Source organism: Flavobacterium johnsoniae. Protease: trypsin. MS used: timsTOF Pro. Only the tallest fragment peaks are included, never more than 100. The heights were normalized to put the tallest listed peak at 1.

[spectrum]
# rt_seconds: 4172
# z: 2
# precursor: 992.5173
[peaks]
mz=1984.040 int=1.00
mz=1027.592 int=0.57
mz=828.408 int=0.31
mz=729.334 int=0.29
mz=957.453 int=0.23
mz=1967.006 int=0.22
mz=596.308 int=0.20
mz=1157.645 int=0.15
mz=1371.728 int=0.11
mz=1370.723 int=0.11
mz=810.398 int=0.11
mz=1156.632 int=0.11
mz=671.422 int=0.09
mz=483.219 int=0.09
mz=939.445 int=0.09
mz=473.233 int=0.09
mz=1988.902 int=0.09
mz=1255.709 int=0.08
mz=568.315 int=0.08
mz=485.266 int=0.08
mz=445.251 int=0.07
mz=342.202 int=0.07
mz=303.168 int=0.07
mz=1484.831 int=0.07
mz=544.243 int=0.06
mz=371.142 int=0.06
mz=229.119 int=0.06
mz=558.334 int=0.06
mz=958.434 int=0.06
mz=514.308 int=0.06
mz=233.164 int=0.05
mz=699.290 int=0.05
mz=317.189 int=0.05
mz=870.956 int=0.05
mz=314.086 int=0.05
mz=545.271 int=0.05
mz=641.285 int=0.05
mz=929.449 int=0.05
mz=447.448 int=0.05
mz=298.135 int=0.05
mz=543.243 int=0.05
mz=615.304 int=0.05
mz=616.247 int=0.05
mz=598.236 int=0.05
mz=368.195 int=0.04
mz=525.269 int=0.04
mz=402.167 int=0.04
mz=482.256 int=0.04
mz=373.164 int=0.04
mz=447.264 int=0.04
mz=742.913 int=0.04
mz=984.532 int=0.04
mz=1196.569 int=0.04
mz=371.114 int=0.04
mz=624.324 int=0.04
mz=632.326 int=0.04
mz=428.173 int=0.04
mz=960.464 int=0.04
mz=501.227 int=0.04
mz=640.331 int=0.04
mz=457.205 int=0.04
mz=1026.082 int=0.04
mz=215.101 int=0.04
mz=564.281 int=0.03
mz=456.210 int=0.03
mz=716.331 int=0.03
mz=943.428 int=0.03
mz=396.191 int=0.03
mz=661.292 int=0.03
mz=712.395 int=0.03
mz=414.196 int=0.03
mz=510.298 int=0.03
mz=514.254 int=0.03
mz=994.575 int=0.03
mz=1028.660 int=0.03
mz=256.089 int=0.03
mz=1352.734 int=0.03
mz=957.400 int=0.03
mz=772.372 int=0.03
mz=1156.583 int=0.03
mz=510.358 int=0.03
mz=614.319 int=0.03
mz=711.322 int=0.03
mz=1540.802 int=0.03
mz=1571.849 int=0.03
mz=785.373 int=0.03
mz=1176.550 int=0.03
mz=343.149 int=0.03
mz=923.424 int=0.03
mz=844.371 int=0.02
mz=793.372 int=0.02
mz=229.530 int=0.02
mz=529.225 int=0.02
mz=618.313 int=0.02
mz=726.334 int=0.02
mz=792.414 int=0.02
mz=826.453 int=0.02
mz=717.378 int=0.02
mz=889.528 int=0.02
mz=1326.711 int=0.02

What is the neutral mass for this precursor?
(m/z − 1.00728) × 2 = 1983.020 Da.

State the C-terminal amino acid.
It is arginine (R).

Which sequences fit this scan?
{"IDGQSIDVEPGTTILQAAR": "confident"}

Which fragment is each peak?
229.12  b2+
317.19  y3+
396.19  b4-H2O+
414.20  b4+
445.25  y4+
473.23  a5+
483.22  b5-H2O+
501.23  b5+
514.31  y10++
558.33  y5+
596.31  b6-H2O+
614.32  b6+
671.42  y6+
711.32  b7-H2O+
729.33  b7+
810.40  b8-H2O+
828.41  b8+
939.45  b9-H2O+
957.45  b9+
1027.59  y10+
1156.63  y11+
1157.65  y11+ isotope
1255.71  y12+
1352.73  y13-H2O+
1370.72  y13+
1371.73  y13+ isotope
1984.04  precursor+

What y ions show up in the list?
y3, y4, y5, y6, y10, y11, y12 and y13.

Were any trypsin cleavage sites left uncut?
None present.

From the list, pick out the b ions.
b2, b4, b5, b6, b7, b8 and b9.

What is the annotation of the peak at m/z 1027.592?
m/z 1027.592 represents y10+, namely the last 10 residues (PGTTILQAAR), charge 1+.